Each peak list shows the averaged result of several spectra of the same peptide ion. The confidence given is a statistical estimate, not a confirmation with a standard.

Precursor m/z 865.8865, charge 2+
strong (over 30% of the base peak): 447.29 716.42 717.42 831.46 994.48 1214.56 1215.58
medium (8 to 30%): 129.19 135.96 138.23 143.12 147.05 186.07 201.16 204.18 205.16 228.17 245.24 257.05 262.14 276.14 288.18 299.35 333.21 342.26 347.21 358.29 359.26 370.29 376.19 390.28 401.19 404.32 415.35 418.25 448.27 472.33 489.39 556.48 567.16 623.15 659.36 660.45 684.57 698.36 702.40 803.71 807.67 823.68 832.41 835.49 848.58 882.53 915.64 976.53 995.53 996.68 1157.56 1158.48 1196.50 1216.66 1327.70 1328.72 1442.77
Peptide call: AAFGGIGYYDGPDGGGEK
How sure: secure, 99%
Modifications: none; Elemental formula: C77H107N19O27; Bonds covered: 14 of 17
Fragment assignments: 147.05 (y1 +K), 276.14 (y2 +E), 333.21 (y3 +G), 390.28 (y4 +G), 447.29 (y5 +G), 659.36 (y7 +PD), 716.42 (y8 +G), 831.46 (y9 +D), 994.48 (y10 +Y), 1157.56 (y11 +Y), 1214.56 (y12 +G), 1327.70 (y13 +I), 143.12 (b2 +AA), 347.21 (b4 +FG), 404.32 (b5 +G), 129.19 (y1-H2O), 698.36 (y8-H2O), 882.53 (b9-H2O), 262.14 (a3), 376.19 (a5), 489.39 (a6), 448.27 (y5+i), 660.45 (y7+i), 717.42 (y8+i), 832.41 (y9+i), 995.53 (y10+i), 1158.48 (y11+i), 1215.58 (y12+i), 1328.72 (y13+i)

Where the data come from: Taxonomy: Zea mays. The method of fragmentation was HCD. Low-resolution MS/MS; allow 0.5 m/z on fragment masses.